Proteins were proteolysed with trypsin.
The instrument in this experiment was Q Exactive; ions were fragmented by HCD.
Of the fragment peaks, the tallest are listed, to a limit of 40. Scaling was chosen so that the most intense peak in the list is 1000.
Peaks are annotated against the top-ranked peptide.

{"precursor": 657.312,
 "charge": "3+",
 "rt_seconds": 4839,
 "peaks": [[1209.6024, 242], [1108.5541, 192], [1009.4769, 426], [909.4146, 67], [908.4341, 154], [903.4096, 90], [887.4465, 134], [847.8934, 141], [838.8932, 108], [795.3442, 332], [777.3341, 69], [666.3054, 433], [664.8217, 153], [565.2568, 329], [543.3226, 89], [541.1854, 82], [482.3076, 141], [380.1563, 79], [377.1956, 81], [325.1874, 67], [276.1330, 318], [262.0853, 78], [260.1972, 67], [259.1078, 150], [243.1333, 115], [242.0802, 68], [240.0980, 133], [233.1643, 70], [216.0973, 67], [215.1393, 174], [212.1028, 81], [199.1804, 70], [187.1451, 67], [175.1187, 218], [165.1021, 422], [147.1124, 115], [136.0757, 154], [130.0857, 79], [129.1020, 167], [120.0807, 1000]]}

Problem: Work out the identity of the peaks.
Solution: y1 +R (175.1187) | y3 +MA (377.1956) | y5 +GM (565.2568) | y6 +T (666.3054) | y7 +E (795.3442) | y8 +L (908.4341) | y9 +T (1009.4769) | y10 +V (1108.5541) | y11 +T (1209.6024) | y15++ (847.8934) | b2 +FQ (276.1330) | y7-H2O (777.3341) | y12-H2O++ (664.8217) | y15-H2O++ (838.8932) | y16-NH3++ (903.4096) | b2-NH3 (259.1078) | internal TL-CO (187.1451) | internal TL (215.1393) | internal LE (243.1333) | immonium F (120.0807) | immonium Y (136.0757)

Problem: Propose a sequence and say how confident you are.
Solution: FQYGQHTVTLETGMMAR (high, 99%)

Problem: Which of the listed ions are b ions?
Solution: b2.

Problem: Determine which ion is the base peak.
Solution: m/z 120.0807, ion immonium F, the immonium ion of phenylalanine.

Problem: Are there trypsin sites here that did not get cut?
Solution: There are none.

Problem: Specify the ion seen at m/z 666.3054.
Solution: Assignment for m/z 666.3054: y6, i.e. the last 6 residues (TGMMAR), charge 1+.